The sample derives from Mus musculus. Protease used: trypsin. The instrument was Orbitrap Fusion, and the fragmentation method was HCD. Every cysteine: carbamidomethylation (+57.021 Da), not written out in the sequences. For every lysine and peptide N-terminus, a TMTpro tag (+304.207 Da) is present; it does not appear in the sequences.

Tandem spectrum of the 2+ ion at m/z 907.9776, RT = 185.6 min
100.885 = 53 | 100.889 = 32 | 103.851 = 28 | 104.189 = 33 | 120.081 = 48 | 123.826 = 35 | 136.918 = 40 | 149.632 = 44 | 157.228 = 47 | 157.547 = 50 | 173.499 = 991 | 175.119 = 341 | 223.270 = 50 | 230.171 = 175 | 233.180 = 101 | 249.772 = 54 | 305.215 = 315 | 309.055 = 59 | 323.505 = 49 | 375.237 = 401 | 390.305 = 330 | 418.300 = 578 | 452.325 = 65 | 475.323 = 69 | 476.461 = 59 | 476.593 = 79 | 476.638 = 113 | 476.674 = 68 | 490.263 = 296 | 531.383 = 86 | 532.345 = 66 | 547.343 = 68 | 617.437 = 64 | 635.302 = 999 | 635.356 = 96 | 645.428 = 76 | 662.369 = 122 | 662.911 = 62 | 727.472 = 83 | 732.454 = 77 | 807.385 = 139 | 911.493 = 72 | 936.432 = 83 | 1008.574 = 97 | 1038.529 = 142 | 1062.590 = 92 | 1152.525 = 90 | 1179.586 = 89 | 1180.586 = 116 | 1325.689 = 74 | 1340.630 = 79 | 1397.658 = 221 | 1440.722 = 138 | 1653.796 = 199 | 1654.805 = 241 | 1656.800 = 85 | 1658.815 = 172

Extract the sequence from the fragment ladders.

Taking the precursor at m/z 907.9776 with its charge of 2+, we get a neutral mass of 1813.941 Da.

y series, read from the C-terminus, starting from water plus a proton (19.018):
y1 175.119: +156.101 = R
y3 375.237: +200.118 = maybe L/I + S, or T + V; order not shown
y4 490.263: +115.026 = D
y? 807.385: +317.122 = maybe M + W; order not shown
y? 936.432: +129.047 = E
y? 1340.630: +404.198 = residues not identified by this step
y? 1397.658: +57.028 = G
Spacing between the final y ion and MH+: 417.29 = L/I with the terminal +304.21

For the b series, read from the N-terminus and start from a proton (1.007):
b1 418.300: +417.293 = L/I with the terminal +304.21
b2 475.323: +57.023 = G
b3 532.345: +57.022 = G
b4 645.428: +113.083 = L/I
b5 732.454: +87.026 = S
b7 1008.574: +276.120 = maybe E + F; order not shown
b? 1325.689: +317.115 = maybe M + W; order not shown
b? 1440.722: +115.033 = D
The whole peptide (MH+ - H2O) lies 356.22 above the last b ion, matching residues not identified by this step

The complement of y 936.432 lies 147.07 from b 732.454: F

What the steps support is LGGLSFE<317.115>D<200.118>R; they leave the rest open. L is written for L/I.

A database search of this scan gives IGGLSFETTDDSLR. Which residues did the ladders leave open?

- TTD: calculated 317.122, observed 317.115
- SL: calculated 200.116, observed 200.118
Its calculated mass is 1813.938 Da, and the precursor gives 1813.941.

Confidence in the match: very strong
Annotated peaks:
- 418.300: b1
- 375.237: y3
- 175.119: y1
- 390.305: a1
- 305.215: intact tag
- 490.263: y4
- 1397.658: y13
- 807.385: y7
- 1440.722: b11
- 1008.574: b7
- 1152.525: y10-H2O
- 936.432: y8
- 1340.630: y12
- 732.454: b5
- 645.428: b4
- 1325.689: b10
- 475.323: b2
- 532.345: b3
- 617.437: a4
- 120.081: imm(F)